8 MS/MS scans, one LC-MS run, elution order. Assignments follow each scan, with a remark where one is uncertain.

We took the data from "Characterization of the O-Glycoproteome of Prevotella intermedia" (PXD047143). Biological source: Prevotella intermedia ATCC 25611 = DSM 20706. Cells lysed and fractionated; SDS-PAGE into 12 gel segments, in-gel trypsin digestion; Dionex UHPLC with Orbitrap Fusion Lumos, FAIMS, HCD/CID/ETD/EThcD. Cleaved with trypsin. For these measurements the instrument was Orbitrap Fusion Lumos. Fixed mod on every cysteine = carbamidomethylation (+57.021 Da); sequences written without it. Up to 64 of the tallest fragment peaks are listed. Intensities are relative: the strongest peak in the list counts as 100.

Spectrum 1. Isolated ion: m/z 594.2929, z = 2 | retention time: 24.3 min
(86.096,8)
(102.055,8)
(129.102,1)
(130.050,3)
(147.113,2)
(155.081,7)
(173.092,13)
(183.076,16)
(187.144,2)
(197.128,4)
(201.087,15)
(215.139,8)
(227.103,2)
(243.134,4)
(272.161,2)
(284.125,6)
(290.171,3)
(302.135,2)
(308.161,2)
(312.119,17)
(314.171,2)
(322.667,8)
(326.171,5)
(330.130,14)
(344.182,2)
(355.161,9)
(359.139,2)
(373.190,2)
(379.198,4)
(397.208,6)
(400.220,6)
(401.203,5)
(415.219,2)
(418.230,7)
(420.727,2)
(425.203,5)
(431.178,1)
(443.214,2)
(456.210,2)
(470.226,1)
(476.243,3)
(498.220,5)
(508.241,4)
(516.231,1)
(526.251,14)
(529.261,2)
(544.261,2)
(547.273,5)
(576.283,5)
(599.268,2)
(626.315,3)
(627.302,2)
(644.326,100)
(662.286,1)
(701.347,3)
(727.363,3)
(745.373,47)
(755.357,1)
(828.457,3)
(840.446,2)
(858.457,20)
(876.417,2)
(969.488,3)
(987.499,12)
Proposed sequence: not identified
Neutral mass: 1186.571 Da

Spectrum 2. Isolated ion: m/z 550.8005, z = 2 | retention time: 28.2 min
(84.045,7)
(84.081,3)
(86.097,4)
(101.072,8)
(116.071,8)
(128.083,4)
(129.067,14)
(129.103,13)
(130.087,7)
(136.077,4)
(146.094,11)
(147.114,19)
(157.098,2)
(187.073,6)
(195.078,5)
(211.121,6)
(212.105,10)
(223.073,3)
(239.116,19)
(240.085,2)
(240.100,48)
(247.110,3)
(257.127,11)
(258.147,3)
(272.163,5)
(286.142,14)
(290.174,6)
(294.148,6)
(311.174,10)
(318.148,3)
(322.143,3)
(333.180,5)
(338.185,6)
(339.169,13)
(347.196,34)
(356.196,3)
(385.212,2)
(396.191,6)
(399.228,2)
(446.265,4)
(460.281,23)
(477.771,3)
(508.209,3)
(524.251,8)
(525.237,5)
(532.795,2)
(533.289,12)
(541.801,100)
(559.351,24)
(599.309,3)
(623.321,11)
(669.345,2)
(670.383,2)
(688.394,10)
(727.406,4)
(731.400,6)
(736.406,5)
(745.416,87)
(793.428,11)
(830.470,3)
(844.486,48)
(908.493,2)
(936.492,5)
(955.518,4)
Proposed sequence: no reliable match
Neutral mass: 1099.586 Da

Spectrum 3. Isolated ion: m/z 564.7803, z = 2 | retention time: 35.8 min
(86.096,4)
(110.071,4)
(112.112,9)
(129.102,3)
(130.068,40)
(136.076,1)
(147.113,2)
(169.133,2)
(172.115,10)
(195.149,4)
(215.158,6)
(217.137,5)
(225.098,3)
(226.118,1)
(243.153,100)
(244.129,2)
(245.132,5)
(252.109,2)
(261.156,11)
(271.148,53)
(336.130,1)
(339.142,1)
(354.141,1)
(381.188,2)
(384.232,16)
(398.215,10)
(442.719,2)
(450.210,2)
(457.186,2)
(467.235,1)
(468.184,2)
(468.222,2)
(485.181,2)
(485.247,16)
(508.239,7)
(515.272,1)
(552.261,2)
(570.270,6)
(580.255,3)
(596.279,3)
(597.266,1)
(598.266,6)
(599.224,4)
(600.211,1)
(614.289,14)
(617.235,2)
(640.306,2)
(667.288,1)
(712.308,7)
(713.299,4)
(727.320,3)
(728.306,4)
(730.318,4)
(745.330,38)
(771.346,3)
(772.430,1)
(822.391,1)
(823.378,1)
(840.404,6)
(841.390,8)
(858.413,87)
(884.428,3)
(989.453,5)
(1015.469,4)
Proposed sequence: no reliable match
Neutral mass: 1127.546 Da

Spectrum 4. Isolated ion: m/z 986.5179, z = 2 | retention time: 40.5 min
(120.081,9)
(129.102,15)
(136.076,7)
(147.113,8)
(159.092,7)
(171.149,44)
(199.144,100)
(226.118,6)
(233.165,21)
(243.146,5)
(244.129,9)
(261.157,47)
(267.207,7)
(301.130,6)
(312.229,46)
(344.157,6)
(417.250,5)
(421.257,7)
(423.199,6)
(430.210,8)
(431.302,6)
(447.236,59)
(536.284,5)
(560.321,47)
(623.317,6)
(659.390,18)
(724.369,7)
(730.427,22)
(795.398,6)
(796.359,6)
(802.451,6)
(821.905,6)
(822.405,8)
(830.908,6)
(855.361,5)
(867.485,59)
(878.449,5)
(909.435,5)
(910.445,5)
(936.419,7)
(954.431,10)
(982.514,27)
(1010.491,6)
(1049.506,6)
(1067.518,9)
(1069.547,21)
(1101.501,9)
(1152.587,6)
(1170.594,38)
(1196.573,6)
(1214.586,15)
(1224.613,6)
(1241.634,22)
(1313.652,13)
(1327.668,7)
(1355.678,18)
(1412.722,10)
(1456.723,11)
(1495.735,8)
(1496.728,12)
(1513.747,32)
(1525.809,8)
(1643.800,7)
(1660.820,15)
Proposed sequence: VVLFGTNATSN(deam)HAVIWNK [high, 99%]
PTMs: deamidation on N11; Calculated monoisotopic mass: 1971.0214 Da; Neutral mass: 1971.021 Da
What each peak is:
120.081	imm(F)
129.102	y1-H2O
147.113	y1
159.092	imm(W)
171.149	a2
199.144	b2
243.146	y2-H2O
244.129	y2-NH3
261.157	y2
301.130	int. WN
312.229	b3
344.157	int. GTNA
417.250	int. VLFG
421.257	int. HAVI
423.199	int. N(deam)HAV
430.210	y3-NH3
447.236	y3
560.321	y4
659.390	y5
730.427	y6
802.451	b8
821.905	y15-H2O++
822.405	y15-H2O++ iso1
830.908	y15++
867.485	y7
878.449	y16-H2O++
982.514	y8
1069.547	y9
1152.587	y10-H2O
1170.594	y10
1224.613	b12-H2O
1241.634	y11
1313.652	b13
1355.678	y12
1412.722	b14
1456.723	y13
1495.735	y14-H2O
1496.728	y14-NH3
1513.747	y14
1525.809	b15
1643.800	y15-NH3
1660.820	y15

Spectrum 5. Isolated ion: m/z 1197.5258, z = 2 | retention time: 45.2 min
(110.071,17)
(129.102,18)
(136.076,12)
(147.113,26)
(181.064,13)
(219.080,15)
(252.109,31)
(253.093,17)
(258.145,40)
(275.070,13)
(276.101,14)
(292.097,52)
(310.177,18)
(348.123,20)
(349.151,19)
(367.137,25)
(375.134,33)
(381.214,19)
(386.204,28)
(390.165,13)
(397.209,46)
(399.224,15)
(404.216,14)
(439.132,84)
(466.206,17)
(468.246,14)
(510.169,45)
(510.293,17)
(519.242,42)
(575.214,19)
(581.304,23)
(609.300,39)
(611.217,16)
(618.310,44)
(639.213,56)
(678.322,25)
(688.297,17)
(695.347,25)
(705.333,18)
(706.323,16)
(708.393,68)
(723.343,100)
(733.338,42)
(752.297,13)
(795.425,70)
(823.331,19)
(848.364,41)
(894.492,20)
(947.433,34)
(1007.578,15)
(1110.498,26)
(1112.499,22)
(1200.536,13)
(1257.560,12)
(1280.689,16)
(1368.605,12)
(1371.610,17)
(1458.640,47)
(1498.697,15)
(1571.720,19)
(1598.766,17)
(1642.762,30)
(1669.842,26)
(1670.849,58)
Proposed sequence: M(diox)QM(ox)AEIAISNFYVDDVDEQK [fairly high, 90%]
PTMs: dioxidation on M1 and oxidation on M3; Calculated monoisotopic mass: 2393.0403 Da; Neutral mass: 2393.037 Da
What each peak is:
129.102	y1-H2O
136.076	imm(Y)
147.113	y1
219.080	int. M(ox)A
258.145	y2-NH3
275.070	b2-NH3
276.101	int. QM(ox)
292.097	b2
348.123	int. M(ox)AE
349.151	int. SNF
375.134	b3-CH4SO
386.204	y3-H2O
404.216	y3
439.132	b3
510.169	b4
519.242	y4
575.214	b5-CH4SO
611.217	a5
618.310	y5
639.213	b5
688.297	b6-CH4SO
733.338	y6
752.297	b6
823.331	b7
848.364	y7
947.433	y8
1110.498	y9
1257.560	y10
1371.610	y11
1458.640	y12
1571.720	y13
1642.762	y14

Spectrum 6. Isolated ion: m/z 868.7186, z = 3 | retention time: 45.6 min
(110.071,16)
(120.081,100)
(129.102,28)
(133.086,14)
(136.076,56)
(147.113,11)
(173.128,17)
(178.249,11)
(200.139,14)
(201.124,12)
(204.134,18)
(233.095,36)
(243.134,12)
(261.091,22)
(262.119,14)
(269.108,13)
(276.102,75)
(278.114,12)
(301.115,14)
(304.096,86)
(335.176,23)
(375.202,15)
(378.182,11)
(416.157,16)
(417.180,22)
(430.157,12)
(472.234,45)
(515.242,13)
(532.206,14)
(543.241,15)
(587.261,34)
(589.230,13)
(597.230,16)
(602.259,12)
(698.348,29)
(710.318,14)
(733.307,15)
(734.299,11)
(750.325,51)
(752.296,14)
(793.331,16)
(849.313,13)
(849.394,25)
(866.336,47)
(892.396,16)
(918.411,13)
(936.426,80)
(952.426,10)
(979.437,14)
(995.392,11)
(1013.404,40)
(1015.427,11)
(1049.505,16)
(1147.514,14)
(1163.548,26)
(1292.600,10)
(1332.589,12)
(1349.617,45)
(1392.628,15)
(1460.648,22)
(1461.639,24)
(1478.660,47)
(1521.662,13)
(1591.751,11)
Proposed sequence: (carb)-MELDGYNFIEGENLSVYDHMGK [fairly high, 85%]
PTMs: carbamylation on the N-terminus; Calculated monoisotopic mass: 2603.1308 Da; Source protein: Elongation factor Ts (tsf, A0A0S3UL75); Residues: 136-157; Neutral mass: 2603.134 Da
What each peak is:
110.071	imm(H)
120.081	imm(F)
129.102	y1-H2O
136.076	imm(Y)
147.113	y1
173.128	int. LS-CO
201.124	int. LS
204.134	y2
243.134	int. EL
262.119	int. NF
269.108	int. HM
276.102	a2
278.114	int. YN
301.115	int. GEN
304.096	b2
335.176	y3
375.202	int. NFI
416.157	int. YDH
417.180	b3
430.157	int. EGEN
472.234	y4
532.206	b4
587.261	y5
589.230	b5
750.325	y6
752.296	b6
849.313	b7-NH3
849.394	y7
866.336	b7
918.411	y8-H2O
936.426	y8
995.392	b8-H2O
1013.404	b8
1049.505	y9
1163.548	y10
1292.600	y11
1332.589	y12-NH3
1349.617	y12
1460.648	y13-H2O
1461.639	y13-NH3
1478.660	y13
1591.751	y14

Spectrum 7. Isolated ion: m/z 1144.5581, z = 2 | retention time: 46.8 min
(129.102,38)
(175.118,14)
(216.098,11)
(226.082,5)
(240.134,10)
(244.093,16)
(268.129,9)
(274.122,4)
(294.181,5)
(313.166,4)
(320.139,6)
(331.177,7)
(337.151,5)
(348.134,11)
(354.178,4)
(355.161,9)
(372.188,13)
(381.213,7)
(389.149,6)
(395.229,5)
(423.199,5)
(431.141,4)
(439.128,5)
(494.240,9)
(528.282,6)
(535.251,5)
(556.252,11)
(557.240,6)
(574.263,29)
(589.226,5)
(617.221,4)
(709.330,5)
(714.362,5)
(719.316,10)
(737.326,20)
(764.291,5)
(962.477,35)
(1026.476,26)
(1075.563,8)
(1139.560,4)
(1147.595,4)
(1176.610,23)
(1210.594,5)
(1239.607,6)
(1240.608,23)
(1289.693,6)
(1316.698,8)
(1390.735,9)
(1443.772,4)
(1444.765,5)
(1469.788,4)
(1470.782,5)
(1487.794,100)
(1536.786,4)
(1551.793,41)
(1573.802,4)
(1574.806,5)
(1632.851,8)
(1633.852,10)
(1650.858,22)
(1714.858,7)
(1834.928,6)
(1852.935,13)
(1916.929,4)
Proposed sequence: NEKW(ox)YPTITIPVM(ox)VYMDR [very low, 20%] or NEKW(ox)YPTITIPVMVYM(ox)DR [very low, 20%]
Neutral mass: 2287.102 Da
What each peak is for the first candidate:
175.118	y1
216.098	a2
226.082	b2-H2O
244.093	b2
354.178	b3-H2O
355.161	b3-NH3
372.188	b3
494.240	int. KW(ox)Y
556.252	b4-H2O
557.240	b4-NH3
574.263	b4
709.330	a5
719.316	b5-H2O
737.326	b5
962.477	y8-CH4SO
1026.476	y8
1075.563	y9-CH4SO
1139.560	y9
1176.610	y10-CH4SO
1240.608	y10
1289.693	y11-CH4SO
1390.735	y12-CH4SO
1487.794	y13-CH4SO
1551.793	y13
1650.858	y14-CH4SO
1714.858	y14
1852.935	y15-CH4SO
1916.929	y15

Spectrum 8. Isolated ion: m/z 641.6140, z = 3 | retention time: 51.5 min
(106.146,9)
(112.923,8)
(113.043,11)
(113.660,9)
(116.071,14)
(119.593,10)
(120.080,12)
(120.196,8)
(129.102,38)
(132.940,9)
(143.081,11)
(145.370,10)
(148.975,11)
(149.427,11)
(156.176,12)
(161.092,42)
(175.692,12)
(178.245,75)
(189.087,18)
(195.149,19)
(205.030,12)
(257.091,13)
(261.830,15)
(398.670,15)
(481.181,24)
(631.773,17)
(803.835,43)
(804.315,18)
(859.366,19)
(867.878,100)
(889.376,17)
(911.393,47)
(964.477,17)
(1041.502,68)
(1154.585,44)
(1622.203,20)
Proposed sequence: TSGAYTLNDILNEWCK + a calcium ion in place of two protons (+37.947 Da) (site open) [very low, 30%]
Neutral mass: 1921.820 Da
What each peak is:
129.102	y1-H2O
161.092	a2
189.087	b2
803.835	y12++
859.366	y14-NH3++
867.878	y14++
911.393	y15++